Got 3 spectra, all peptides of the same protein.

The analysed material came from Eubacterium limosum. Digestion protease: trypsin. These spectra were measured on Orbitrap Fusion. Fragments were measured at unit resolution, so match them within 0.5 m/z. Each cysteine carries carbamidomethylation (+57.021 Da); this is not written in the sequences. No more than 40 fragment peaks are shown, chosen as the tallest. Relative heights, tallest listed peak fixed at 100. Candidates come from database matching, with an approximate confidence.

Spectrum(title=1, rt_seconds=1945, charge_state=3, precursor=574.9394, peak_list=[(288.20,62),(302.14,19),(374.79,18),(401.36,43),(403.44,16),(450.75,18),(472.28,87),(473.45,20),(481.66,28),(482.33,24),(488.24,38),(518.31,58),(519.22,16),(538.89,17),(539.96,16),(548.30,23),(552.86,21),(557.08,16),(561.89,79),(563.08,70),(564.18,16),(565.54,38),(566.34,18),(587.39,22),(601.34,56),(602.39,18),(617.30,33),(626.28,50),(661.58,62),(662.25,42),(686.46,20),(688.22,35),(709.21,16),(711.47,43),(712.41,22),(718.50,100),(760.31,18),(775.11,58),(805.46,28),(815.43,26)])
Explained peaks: 288.20 is y2, 401.36 is y3, 472.28 is y4, 601.34 is y5, 374.79 is y6(2+), 805.46 is y7, 403.44 is y7(2+), 518.31 is y9(2+), 711.47 is y12(2+), 302.14 is b3, 688.22 is b6, 488.24 is b9(2+), 561.89 is b10(2+), 626.28 is b11(2+), 661.58 is b12(2+), 718.50 is b13(2+), 775.11 is b14(2+), 450.75 is b8-18(2+), 552.86 is b10-18(2+), 617.30 is b11-18(2+), 473.45 is y4+i, 602.39 is y5+i
Candidate: AETPCETEGFEALIR
Estimated confidence: 99%
Runners-up: nothing close

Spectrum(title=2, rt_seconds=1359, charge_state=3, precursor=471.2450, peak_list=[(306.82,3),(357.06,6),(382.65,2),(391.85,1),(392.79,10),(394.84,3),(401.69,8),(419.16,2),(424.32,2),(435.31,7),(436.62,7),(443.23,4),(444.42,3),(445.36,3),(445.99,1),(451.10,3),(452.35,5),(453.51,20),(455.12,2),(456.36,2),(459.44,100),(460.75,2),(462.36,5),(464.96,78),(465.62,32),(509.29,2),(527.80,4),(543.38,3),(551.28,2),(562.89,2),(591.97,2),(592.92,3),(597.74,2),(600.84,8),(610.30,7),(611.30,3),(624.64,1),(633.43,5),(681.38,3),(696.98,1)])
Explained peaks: 509.29 is y4, 610.30 is y5, 681.38 is y6, 435.31 is y8(2+), 543.38 is b5, 401.69 is b8(2+), 452.35 is b9(2+), 633.43 is b12(2+), 392.79 is b8-18(2+), 465.62 is p-18(3+), 611.30 is y5+i
Candidate: RGDITSTATQYAK
Estimated confidence: 99%
Runners-up: nothing close

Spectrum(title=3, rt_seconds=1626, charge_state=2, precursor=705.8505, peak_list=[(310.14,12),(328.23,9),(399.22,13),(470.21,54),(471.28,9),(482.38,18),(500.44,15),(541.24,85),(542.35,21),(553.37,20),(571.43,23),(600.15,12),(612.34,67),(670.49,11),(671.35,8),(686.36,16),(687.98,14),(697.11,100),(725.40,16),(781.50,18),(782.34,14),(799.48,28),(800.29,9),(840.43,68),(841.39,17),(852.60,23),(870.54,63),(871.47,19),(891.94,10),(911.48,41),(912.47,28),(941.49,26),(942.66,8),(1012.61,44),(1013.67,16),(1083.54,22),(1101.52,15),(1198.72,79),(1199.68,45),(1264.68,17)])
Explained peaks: 470.21 is y3, 541.24 is y4, 612.34 is y5, 725.40 is y6, 840.43 is y7, 911.48 is y8, 1012.61 is y9, 1083.54 is y10, 1198.72 is y11, 600.15 is y11(2+), 328.23 is b3, 399.22 is b4, 500.44 is b5, 571.43 is b6, 686.36 is b7, 799.48 is b8, 870.54 is b9, 941.49 is b10, 1101.52 is b11, 1264.68 is b12, 482.38 is b5-18, 553.37 is b6-18, 781.50 is b8-18, 310.14 is y2 or b3-18, 697.11 is p-18(2+), 471.28 is y3+i, 800.29 is b8+i, 841.39 is y7+i, 871.47 is b9+i, 912.47 is y8+i, 942.66 is b10+i, 1013.67 is y9+i, 1199.68 is y11+i
Candidate: IVDATADIAACYK
Estimated confidence: 99%
Runners-up: nothing close

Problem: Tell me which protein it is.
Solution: Orotidine 5'-phosphate decarboxylase (pyrF, A0AAC9QSU6).

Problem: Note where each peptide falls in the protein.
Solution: IVDATADIAACYK (48-60), RGDITSTATQYAK (97-109), AETPCETEGFEALIR (260-274).

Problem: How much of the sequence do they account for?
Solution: 14%, that is 41 of 288 residues.